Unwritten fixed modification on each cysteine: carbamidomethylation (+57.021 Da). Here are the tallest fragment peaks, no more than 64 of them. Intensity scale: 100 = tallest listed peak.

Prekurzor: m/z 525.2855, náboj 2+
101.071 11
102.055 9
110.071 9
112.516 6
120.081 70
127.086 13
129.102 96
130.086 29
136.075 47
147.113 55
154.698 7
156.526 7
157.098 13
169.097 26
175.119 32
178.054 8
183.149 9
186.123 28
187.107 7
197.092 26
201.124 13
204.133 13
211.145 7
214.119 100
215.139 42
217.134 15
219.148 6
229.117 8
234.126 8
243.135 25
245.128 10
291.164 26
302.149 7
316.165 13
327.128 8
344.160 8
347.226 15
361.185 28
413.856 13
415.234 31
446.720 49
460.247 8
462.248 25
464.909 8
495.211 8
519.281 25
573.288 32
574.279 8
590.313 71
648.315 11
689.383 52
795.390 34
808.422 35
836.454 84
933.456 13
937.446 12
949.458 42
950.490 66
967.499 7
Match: VNFVQDTVK
Confidence in the match: 99%
Precursor mass error: +1.1 ppm
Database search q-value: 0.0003
Measured neutral mass: 1048.556 Da
Residues whose order the peaks leave open: T7-V8
Fragment ions: 214.12 b2, 129.10 y1-H2O, 836.45 y7, 590.31 y5, 120.08 imm. F, 950.49 y8, 147.11 y1, 689.38 y6, 573.29 y5-NH3, 130.09 y1-NH3, 186.12 a2, 361.19 b3, 197.09 b2-NH3, 462.25 y4, 347.23 y3, 201.12 TV internal, 933.46 y8-NH3, 101.07 imm. Q, 460.25 b4, 344.16 b3-NH3

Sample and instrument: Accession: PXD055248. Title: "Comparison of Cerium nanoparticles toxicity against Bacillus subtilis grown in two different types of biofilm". Species: Bacillus subtilis. The study compares the proteome of Bacillus subtilis grown in two biofilm modes, pellicle biofilm and swarming, and the bacterial response to cerium oxide and SiO2 nanoparticles at high and low concentrations in each mode. Shotgun proteomics was used to find differences linked to growth mode, such as sporulation, and to nanoparticle exposure, such as iron homeostasis. Experimental condition: strain: NCIB3610. Digestion protease: trypsin. MS used: Q Exactive.